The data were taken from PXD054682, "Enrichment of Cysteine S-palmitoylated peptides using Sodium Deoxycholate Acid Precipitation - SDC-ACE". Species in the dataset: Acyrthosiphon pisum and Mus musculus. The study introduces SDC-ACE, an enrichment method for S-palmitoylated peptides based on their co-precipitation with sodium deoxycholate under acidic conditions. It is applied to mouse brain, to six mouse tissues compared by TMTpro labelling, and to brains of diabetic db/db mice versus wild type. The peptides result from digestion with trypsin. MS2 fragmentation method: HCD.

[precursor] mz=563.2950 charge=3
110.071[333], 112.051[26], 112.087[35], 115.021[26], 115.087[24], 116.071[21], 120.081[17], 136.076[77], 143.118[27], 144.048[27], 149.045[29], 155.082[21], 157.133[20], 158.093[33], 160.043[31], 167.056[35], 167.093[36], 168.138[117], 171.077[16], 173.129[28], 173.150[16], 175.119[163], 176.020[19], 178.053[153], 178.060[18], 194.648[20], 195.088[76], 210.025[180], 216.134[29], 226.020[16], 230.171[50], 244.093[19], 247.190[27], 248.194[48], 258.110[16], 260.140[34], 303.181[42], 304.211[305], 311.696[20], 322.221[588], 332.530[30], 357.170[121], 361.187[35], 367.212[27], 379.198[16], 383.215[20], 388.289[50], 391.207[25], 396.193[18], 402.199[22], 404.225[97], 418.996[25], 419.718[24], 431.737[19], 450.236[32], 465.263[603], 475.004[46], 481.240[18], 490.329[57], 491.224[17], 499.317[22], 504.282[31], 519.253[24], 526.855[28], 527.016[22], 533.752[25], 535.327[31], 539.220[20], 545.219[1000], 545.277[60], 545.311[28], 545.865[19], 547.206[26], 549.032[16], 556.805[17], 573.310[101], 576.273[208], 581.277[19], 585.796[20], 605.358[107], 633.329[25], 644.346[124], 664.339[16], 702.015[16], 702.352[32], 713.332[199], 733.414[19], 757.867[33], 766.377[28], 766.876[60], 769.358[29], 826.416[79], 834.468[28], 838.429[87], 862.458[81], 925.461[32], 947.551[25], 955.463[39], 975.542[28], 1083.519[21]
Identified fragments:
y1: 175.12
y3: 404.23
y4: 519.25
y5: 576.27
y6: 713.33
y6^2: 357.17
y7: 826.42
y8: 955.46
y9: 1083.52
b2: 490.33
b3: 605.36
b3^2: 303.18
b4: 733.41
b4^2: 367.21
b5: 862.46
b5^2: 431.74
b6: 975.54
b7^2: 556.81
y1-NH3: 158.09
y9-NH3^2: 533.75
a5: 834.47
a6: 947.55
immonium H: 110.07
immonium R-NH3: 112.09
Candidate peptides:
1. K[+304.2071]GDQELHGDQTR, probability 0.98
Molecular formula: C63[13C]7H115N21[15N]2O25; Monoisotopic mass: 1686.8610 Da; Bond coverage: 9 of 11; Protein: Cell adhesion molecule 3 (Cadm3, Q99N28); Position in protein: 165-176; Species: Mus musculus